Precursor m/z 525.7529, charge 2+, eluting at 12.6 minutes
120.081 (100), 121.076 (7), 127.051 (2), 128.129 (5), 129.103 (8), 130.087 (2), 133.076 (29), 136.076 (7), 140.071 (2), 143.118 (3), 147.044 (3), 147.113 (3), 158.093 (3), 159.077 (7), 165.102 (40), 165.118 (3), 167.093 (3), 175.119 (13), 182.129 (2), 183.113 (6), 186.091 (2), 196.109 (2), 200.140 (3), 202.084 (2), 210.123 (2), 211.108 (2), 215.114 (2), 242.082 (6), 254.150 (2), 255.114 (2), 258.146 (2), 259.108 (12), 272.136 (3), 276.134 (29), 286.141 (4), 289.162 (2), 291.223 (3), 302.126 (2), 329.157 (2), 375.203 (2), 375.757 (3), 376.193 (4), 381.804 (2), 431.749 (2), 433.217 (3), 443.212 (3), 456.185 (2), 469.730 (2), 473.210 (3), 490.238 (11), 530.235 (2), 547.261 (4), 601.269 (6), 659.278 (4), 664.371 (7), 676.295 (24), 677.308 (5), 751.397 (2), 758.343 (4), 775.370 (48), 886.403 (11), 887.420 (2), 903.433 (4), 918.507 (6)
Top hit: FQVE(+57.02)NSNR (75%)
Precursor neutral mass: 1049.491 Da
Peak assignments: 120.08 is imm F | 158.09 is y1-NH3 | 175.12 is y1 | 202.08 is int. NS | 258.15 is int. VE(+57.02)-CO | 259.11 is b2-NH3 | 272.14 is y2-NH3 | 276.13 is b2 | 286.14 is int. VE(+57.02) | 289.16 is y2 | 375.20 is b3 | 376.19 is y3 | 443.21 is y7-H2O²⁺ | 473.21 is y4-NH3 | 490.24 is y4 | 659.28 is y5-NH3 | 758.34 is y6-NH3 | 775.37 is y6 | 886.40 is y7-NH3 | 903.43 is y7

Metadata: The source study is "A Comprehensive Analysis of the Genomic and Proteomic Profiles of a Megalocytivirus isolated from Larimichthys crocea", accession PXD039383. The sample was sourced from Megalocytivirus sp. Genome sequencing and label-free proteomics of a megalocytivirus strain isolated from large yellow croaker, aimed at cataloguing the viral proteins. One run analyses the supernatant of virus-infected MFF-1 cells and one analyses sucrose-gradient purified virions. Sample conditions: strain: FD201807; material: supernatant of virus-infected cells; genome: OQ475017. The digestion used trypsin. Instrument: Q Exactive HF, HCD.